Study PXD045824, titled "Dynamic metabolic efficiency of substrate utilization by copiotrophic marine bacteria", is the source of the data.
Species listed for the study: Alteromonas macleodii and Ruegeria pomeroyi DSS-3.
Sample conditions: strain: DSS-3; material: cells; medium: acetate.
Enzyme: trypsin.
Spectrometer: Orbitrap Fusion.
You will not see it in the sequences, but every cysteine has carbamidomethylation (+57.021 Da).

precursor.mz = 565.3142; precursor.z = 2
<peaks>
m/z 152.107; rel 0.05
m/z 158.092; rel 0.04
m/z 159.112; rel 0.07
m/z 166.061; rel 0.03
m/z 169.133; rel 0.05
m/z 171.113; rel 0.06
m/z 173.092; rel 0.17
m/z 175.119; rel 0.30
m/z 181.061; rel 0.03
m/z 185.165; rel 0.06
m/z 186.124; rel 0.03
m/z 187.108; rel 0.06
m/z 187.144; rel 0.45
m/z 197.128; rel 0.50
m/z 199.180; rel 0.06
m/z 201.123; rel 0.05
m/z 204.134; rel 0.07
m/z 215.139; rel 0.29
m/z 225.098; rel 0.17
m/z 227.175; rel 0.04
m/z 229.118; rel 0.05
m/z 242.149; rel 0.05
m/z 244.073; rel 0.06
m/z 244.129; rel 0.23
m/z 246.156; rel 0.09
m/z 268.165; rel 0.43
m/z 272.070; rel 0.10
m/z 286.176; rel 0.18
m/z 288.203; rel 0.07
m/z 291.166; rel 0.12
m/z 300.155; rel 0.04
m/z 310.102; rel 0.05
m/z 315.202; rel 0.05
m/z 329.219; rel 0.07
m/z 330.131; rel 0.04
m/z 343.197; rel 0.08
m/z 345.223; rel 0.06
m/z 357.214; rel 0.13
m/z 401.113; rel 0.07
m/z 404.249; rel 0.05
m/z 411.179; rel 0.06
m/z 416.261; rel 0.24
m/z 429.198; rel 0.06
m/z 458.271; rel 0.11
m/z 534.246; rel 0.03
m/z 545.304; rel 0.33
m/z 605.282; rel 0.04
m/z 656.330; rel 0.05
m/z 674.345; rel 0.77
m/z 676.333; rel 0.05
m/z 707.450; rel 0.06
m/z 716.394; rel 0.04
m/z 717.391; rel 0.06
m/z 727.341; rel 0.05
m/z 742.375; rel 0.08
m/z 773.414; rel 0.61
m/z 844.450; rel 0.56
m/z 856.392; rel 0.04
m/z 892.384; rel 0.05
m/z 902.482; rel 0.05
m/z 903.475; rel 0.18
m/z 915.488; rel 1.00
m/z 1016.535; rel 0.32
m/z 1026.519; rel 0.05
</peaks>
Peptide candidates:
  ITAAVEEAVAR (confidence 99%)
Chemical formula: C48H84N14O17 | Cleavages seen: 10 of 10 | Protein match: DUF1638 domain-containing protein (SPO2162, Q5LRG6) | Protein positions: 64-74 | Protein's organism: Ruegeria pomeroyi | Precursor neutral mass: 1128.614 Da | Order not shown by the fragments: none
Identified fragments: y1 +R 175.119, y2 +A 246.156, y3 +V 345.223, y4 +A 416.261, y5 +E 545.304, y6 +E 674.345, y7 +V 773.414, y8 +A 844.450, y9 +A 915.488, y10 +T 1016.535, b2 +IT 215.139, b3 +A 286.176, b4 +A 357.214, y1-NH3 158.092, y6-H2O 656.330, b2-H2O 197.128, b3-H2O 268.165, a2 187.144, a4 329.219, internal-AV 171.113, internal-TA 173.092, internal-VE-CO 201.123, internal-VE 229.118, internal-AAV 242.149, internal-TAA 244.129, internal-AVE 300.155, internal-EEA 330.131, internal-TAAV 343.197, internal-AVEE 429.198